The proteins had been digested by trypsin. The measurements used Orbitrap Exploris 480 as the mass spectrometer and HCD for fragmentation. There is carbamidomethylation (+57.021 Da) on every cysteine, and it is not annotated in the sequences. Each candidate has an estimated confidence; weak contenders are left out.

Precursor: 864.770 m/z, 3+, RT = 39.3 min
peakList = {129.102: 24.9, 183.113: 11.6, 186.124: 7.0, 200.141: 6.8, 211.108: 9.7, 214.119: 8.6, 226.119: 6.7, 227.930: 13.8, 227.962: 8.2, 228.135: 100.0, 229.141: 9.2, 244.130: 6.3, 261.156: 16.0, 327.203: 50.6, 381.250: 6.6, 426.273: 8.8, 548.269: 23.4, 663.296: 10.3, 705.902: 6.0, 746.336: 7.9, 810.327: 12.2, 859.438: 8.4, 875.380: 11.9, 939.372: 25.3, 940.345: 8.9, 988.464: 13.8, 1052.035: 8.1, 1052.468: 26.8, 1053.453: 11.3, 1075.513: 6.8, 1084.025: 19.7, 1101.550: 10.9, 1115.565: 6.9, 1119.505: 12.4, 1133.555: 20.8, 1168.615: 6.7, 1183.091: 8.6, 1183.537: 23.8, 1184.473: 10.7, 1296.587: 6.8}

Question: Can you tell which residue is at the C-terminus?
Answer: K, that is, lysine.

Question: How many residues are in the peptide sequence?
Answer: 22 residues long.

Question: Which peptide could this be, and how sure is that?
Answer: LNVVEQEKIDKLMIEM(ox)DGTENK
Est. probability: 0.99
Not ruled out: none found

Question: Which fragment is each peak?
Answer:
* 129.102 = y1-H2O
* 186.124 = int(NV-CO)
* 200.141 = a2
* 211.108 = b2-NH3
* 214.119 = int(NV)
* 228.135 = b2
* 244.130 = y2-NH3
* 261.156 = y2
* 327.203 = b3
* 426.273 = b4
* 548.269 = y5
* 663.296 = y6
* 746.336 = y7-CH4SO
* 810.327 = y7
* 875.380 = y8-CH4SO
* 939.372 = y8
* 988.464 = y9-CH4SO
* 1052.468 = y9
* 1075.513 = y18-NH3++
* 1084.025 = y18++
* 1101.550 = y19-CH4SO++
* 1119.505 = y10-CH4SO
* 1133.555 = y19++
* 1168.615 = b10
* 1183.091 = y20++
* 1296.587 = y11

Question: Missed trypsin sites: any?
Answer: 2 (after K8 and K11).